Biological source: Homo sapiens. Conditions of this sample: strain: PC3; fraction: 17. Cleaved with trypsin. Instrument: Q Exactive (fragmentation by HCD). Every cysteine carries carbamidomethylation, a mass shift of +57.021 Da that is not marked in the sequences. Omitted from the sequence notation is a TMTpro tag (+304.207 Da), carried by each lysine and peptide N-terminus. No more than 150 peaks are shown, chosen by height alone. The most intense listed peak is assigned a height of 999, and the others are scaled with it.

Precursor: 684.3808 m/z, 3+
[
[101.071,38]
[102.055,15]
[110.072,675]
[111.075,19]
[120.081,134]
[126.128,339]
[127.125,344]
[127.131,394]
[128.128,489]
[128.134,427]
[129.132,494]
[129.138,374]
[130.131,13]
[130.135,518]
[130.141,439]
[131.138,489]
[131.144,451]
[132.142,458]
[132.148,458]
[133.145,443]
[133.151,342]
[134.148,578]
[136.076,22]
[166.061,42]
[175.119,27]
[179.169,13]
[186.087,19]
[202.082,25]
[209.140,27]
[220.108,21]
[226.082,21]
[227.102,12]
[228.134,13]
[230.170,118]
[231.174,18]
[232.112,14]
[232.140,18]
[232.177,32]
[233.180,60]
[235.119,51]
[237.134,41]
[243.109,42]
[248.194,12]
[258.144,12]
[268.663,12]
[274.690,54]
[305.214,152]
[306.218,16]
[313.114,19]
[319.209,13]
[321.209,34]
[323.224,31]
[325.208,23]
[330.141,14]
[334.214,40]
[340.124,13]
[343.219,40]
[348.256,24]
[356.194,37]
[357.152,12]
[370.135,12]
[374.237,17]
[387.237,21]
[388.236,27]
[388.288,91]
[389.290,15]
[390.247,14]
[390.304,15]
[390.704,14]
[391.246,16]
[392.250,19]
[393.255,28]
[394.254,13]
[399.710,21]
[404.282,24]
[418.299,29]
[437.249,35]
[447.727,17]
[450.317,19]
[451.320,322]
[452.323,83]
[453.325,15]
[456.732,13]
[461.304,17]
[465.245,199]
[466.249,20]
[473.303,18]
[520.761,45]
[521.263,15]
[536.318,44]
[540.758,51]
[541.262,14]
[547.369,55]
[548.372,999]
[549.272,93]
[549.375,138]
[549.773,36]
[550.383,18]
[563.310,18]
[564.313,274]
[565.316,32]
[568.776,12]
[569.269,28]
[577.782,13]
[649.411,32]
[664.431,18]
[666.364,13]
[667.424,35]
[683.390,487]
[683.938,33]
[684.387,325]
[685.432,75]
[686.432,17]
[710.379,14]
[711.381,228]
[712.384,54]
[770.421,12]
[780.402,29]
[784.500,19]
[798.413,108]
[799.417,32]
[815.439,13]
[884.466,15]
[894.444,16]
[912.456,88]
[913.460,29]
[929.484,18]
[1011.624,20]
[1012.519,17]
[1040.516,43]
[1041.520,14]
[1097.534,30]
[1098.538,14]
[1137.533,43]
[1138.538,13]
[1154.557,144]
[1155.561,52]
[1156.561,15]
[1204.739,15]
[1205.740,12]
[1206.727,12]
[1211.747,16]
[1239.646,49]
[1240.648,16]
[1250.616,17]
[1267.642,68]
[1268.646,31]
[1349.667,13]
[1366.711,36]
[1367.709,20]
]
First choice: CVFSNQGGLVHPK (almost certain, 99%)
Modifications: only the fixed ones
Theoretical neutral mass: 2050.1279 Da
Precursor mass error: -3.6 ppm
Explained intensity: 84%
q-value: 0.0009
Protein match: Eukaryotic translation initiation factor 6 (EIF6, P56537)
Protein's organism: Homo sapiens
Measured neutral mass: 2050.121 Da
Cleavage: one end was not made by the enzyme
Residues whose order the peaks leave open: none
Matched peaks:
  101.071 imm Q
  110.072 imm H
  111.075 imm H iso1
  120.081 imm F
  126.128 reporter ion
  127.125 reporter ion
  127.131 reporter ion
  128.128 reporter ion
  128.134 reporter ion
  129.132 reporter ion
  129.138 reporter ion
  130.131 reporter ion
  130.135 reporter ion
  130.141 reporter ion
  131.138 reporter ion
  131.144 reporter ion
  132.142 reporter ion
  132.148 reporter ion
  133.145 reporter ion
  133.151 reporter ion
  134.148 reporter ion
  186.087 QG internal
  202.082 SN internal
  209.140 VH-CO internal
  228.134 GGL internal
  235.119 HP internal
  237.134 VH internal
  243.109 NQ internal
  274.690 y2²⁺
  305.214 whole tag
  306.218 whole tag iso1
  330.141 SNQ internal
  343.219 y3²⁺
  356.194 QGGL internal
  357.152 NQGG internal
  437.249 a1
  451.320 y1
  452.323 y1 iso1
  453.325 y1 iso2
  465.245 b1
  466.249 b1 iso1
  536.318 a2
  548.372 y2
  549.375 y2 iso1
  550.383 y2 iso2
  564.313 b2
  565.316 b2 iso1
  667.424 y3-H2O
  684.387 precursor³⁺
  711.381 b3
  712.384 b3 iso1
  770.421 a4
  780.402 b4-H2O
  784.500 y4
  798.413 b4
  799.417 b4 iso1
  884.466 a5
  894.444 b5-H2O
  912.456 b5
  913.460 b5 iso1
  1011.624 y7
  1012.519 a6
  1040.516 b6
  1041.520 b6 iso1
  1097.534 b7
  1098.538 b7 iso1
  1137.533 b8-NH3
  1138.538 b8-NH3 iso1
  1154.557 b8
  1155.561 b8 iso1
  1156.561 b8 iso2
  1239.646 a9
  1240.648 a9 iso1
  1250.616 b9-NH3
  1267.642 b9
  1268.646 b9 iso1
  1366.711 b10
  1367.709 b10 iso1